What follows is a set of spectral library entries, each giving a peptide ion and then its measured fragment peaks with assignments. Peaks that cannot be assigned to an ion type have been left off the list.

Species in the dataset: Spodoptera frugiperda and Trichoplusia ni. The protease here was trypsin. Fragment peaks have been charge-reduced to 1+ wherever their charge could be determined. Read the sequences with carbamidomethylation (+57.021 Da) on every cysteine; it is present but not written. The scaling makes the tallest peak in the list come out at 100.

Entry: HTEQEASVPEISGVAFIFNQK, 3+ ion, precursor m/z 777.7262
110.0716 20 immonium H
120.0810 38 immonium F
129.1024 23 y1-H2O
130.0863 6 y1-NH3
147.1128 11 y1
199.1077 32 int PE-CO
201.1235 8 int IS
215.1389 7 int EI-CO
219.1131 6 int AF
227.1026 100 int PE
233.1648 7 int FI-CO
239.1141 12 b2
243.1091 7 int NQ
243.1342 6 int EI
244.1297 8 int SGV
258.1448 16 y2-NH3
261.1591 8 int FI
275.1709 11 y2
315.1666 6 int SGVA
332.1968 7 int AFI
340.1865 27 int PEI
372.1884 13 y3-NH3
389.2148 36 y3
427.2180 10 int PEIS
496.2144 11 b4
519.2563 10 y4-NH3
536.2836 48 y4
625.2569 13 b5
649.3690 20 y5
678.2796 7 b6-H2O
696.2941 25 b6
765.3147 63 b7-H2O
783.3241 23 b7
796.4350 32 y6
854.3990 13 a8
864.3835 80 b8-H2O
867.4733 41 y7
882.3925 72 b8
1023.5639 25 y9
1108.4911 25 b10
1110.5979 30 y10
1221.5822 5 b11
1223.6791 9 y11
1365.6422 5 b13
1449.7662 8 y13
Probability: 99%